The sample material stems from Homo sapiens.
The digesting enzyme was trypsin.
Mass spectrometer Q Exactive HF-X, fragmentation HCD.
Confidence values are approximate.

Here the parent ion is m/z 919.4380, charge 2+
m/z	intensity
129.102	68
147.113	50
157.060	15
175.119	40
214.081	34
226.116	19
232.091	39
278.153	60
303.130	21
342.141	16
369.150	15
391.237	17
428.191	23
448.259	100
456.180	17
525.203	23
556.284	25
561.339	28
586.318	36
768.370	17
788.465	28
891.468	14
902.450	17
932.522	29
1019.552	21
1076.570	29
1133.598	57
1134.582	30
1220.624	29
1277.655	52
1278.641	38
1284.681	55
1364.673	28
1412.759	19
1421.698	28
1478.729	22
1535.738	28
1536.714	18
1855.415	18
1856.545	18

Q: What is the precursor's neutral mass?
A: That works out to 1836.861 Da: (m/z − 1.00728) × 2.

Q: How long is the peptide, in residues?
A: 23 amino acid residues.

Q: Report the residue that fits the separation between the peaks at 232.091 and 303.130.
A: Gap 71.039: alanine (A), residue mass 71.037.

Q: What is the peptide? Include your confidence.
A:
1. SSGAGGGSGSGGSGSGGLIGLMK | 99%

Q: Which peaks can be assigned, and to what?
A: y1 at 147.113, y2 at 278.153, y3 at 391.237, y4 at 448.259, y5 at 561.339, y8 at 788.465, y10 at 932.522, y11 at 1019.552, y12 at 1076.570, y13 at 1133.598, y14 at 1220.624, y15 at 1277.655, y16 at 1364.673, y17 at 1421.698, y18 at 1478.729, y19 at 1535.738, y19++ at 768.370, b3 at 232.091, b4 at 303.130, y1-H2O at 129.102, b2-H2O at 157.060, b3-H2O at 214.081, b5-H2O at 342.141, b7-H2O at 456.180